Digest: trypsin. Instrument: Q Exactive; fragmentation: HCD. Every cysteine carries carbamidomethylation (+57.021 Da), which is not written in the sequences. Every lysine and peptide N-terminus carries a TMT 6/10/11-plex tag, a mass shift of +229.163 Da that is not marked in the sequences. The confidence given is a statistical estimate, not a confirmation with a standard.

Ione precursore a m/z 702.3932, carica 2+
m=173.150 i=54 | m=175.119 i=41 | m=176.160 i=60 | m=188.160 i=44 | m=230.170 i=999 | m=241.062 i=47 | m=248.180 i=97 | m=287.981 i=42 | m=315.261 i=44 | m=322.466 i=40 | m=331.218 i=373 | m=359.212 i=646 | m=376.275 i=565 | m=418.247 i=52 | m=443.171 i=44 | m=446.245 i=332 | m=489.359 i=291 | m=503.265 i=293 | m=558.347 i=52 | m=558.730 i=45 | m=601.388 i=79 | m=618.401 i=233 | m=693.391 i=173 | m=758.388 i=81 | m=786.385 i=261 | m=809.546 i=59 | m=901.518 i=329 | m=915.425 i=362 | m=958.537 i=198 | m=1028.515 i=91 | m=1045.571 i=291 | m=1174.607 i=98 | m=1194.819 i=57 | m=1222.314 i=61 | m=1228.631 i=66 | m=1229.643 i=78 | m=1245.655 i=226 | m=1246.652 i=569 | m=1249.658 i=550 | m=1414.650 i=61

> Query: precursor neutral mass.
First m/z − 1.00728, then × 2: 1402.772 Da.

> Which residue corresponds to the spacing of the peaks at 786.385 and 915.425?
The spacing comes out at 129.040. That corresponds to glutamate (E), residue mass 129.043.

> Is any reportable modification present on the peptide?
No, there is none to report.

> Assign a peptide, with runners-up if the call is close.
ESGPGEELK - 0.99

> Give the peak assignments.
230.170: whole tag
331.218: a1
359.212: b1
376.275: y1
418.247: a2
446.245: b2
489.359: y2
503.265: b3
618.401: y3
693.391: p-H2O^2+
758.388: a6
786.385: b6
901.518: y6
915.425: b7
958.537: y7
1028.515: b8
1045.571: y8

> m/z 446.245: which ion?
Assignment for m/z 446.245: b2, i.e. the first 2 residues (ES), charge 1+.

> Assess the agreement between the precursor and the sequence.
By calculation the m/z is 702.3928, which means an error of +0.6 ppm.

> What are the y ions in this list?
y1, y2, y3, y6, y7 and y8.

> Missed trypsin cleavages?
No site was missed.